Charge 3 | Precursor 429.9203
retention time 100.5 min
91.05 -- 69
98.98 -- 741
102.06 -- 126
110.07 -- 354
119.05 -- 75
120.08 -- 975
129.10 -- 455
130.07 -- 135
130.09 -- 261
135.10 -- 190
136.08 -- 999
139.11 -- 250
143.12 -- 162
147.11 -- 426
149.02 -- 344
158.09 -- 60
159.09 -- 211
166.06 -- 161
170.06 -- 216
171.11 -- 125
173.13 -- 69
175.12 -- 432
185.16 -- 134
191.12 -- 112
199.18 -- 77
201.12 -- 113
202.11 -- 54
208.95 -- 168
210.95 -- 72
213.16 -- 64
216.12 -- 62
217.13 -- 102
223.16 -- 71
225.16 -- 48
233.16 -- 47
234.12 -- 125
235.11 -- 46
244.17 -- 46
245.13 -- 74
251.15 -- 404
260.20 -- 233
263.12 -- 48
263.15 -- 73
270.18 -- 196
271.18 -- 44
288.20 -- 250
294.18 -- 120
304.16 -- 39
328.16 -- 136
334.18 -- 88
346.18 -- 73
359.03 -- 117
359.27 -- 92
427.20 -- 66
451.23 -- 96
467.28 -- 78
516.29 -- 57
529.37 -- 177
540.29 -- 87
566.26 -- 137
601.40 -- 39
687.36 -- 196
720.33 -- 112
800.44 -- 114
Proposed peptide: IHPFTYGLVIK, 99%
Molecular formula: C64H98N14O14
Calculated monoisotopic mass: 1286.7387 Da
Error: +0.3 ppm
Bonds covered: 5 of 10
Protein: 60S acidic ribosomal protein P0 (C4PZS5)
Residues: 180-190
Organism: Schistosoma mansoni
Order not fixed by the main ion series: I1-H2, P3-Y6, G7-L8
Peak annotations: 110.07 [imm H]; 120.08 [imm F]; 129.10 [y1-H2O]; 130.09 [y1-NH3]; 136.08 [imm Y]; 147.11 [y1]; 223.16 [a2]; 251.15 [b2]; 260.20 [y2]; 270.18 [internal-GLV]; 328.16 [internal-PFT-H2O]; 334.18 [internal-YGL]; 346.18 [internal-PFT]; 359.27 [y3]; 529.37 [y5]

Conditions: The specimen is from Schistosoma mansoni. Sample details: material: male posterior third (back end); time: adult, 45 days after mouse infection; sex: male. Cleaved with trypsin.